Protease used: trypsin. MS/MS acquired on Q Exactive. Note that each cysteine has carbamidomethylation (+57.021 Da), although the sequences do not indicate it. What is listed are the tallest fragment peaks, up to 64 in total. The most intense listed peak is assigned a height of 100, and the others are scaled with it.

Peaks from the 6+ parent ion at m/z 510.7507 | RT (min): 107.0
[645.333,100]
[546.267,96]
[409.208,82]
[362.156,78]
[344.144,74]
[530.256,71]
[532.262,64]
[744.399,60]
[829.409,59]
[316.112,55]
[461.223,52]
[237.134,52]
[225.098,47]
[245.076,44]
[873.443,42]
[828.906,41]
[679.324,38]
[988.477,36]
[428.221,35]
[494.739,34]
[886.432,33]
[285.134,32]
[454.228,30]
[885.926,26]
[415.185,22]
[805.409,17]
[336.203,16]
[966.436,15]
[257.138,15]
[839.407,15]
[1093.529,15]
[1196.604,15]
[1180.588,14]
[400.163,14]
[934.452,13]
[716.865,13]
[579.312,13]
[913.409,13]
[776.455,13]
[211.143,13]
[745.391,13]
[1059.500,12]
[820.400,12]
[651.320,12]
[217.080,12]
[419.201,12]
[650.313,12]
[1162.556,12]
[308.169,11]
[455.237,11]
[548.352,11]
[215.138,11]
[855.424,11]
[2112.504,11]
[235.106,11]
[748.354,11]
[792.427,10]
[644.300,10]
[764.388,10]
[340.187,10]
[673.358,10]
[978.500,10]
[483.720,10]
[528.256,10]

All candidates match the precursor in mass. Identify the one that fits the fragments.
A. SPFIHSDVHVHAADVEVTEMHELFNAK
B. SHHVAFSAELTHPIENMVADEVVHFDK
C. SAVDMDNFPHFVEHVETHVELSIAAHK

B

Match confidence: 99%
Marked peaks:
- 645.33: y5
- 546.27: y4
- 409.21: y3
- 362.16: b3
- 344.14: b3-H2O
- 530.26: y9^2
- 532.26: b5
- 744.40: y6
- 829.41: b15^2 isotope
- 316.11: ADE internal
- 461.22: b4
- 237.13: HV internal
- 225.10: b2
- 245.08: DE internal
- 873.44: y7
- 828.91: b15^2
- 679.32: b6
- 988.48: y8
- 428.22: y7-H2O^2
- 494.74: y8^2
- 886.43: b16^2 isotope
- 285.13: HF internal
- 454.23: PIEN internal
- 885.93: b16^2
- 336.20: VVH internal
- 966.44: b9
- 257.14: HF-CO internal
- 1180.59: b11
- 211.14: PI internal
- 1059.50: y9
- 217.08: DE-CO internal
- 419.20: b8^2
- 650.31: b12-H2O^2
- 1162.56: b11-H2O
- 308.17: HVA internal
- 455.24: HVAF internal
- 215.14: LT internal
- 855.42: y7-H2O
- 235.11: FS internal
- 748.35: b7-H2O
- 764.39: b14^2
- 340.19: PIE internal
- 483.72: b9^2
- 528.26: y4-H2O